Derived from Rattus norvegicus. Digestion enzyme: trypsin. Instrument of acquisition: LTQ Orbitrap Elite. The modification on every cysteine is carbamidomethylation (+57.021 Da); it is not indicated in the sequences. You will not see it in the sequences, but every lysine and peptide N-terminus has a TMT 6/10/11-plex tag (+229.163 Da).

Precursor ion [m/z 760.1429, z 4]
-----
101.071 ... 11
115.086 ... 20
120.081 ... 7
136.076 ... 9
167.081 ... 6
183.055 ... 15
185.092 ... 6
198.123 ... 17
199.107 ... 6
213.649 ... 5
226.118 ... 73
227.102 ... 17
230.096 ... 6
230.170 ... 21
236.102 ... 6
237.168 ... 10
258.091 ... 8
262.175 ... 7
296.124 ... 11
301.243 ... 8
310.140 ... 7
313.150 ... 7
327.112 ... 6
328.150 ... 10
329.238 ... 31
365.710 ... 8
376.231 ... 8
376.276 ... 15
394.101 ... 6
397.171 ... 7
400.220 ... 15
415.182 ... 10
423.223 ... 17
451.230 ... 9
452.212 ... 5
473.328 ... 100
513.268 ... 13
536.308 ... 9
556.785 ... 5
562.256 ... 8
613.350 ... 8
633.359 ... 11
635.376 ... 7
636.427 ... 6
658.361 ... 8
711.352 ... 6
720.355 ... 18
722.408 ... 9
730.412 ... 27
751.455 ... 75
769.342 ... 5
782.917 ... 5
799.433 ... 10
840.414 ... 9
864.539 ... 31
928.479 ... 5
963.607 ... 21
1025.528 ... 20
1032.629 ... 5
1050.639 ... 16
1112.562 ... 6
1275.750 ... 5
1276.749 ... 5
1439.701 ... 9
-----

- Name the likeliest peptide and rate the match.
  VPPLDLVSPQPQPETSPES[+79.9663]PCPK (firm)

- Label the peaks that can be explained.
  101.071 = imm(Q), 167.081 = int SP-H2O, 185.092 = int SP, 198.123 = int PQ-CO, 199.107 = int PE-CO, 226.118 = int PQ, 227.102 = int PE, 230.096 = int PC-CO, 230.170 = whole tag, 237.168 = y2(2+), 258.091 = int PC, 301.243 = a1, 310.140 = int PET-H2O, 313.150 = int SPQ, 328.150 = int PET, 329.238 = b1, 365.710 = y4(2+), 376.276 = y1, 394.101 = int PES[+79.9663], 400.220 = y5-H3PO4(2+), 415.182 = int PETS, 423.223 = int PPLD, 451.230 = int PQPQ, 452.212 = int PQPE, 473.328 = y2, 513.268 = y7-H3PO4(2+), 536.308 = int PPLDL, 556.785 = y8-H3PO4(2+), 562.256 = y7(2+), 633.359 = y3, 635.376 = int PPLDLV, 636.427 = b4, 720.355 = y11-H3PO4(2+), 730.412 = y4, 751.455 = b5, 769.342 = y11(2+), 799.433 = y5-H3PO4, 864.539 = b6, 928.479 = y6-H3PO4, 963.607 = b7, 1025.528 = y7-H3PO4, 1032.629 = b8-H2O, 1050.639 = b8, 1112.562 = y8-H3PO4, 1275.750 = b10, 1276.749 = b10 M+1, 1439.701 = y11-H3PO4

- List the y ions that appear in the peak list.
  y1, y2, y3, y4, y7 and y11.

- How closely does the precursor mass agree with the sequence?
  +4.6 ppm, based on a calculated m/z of 760.1394.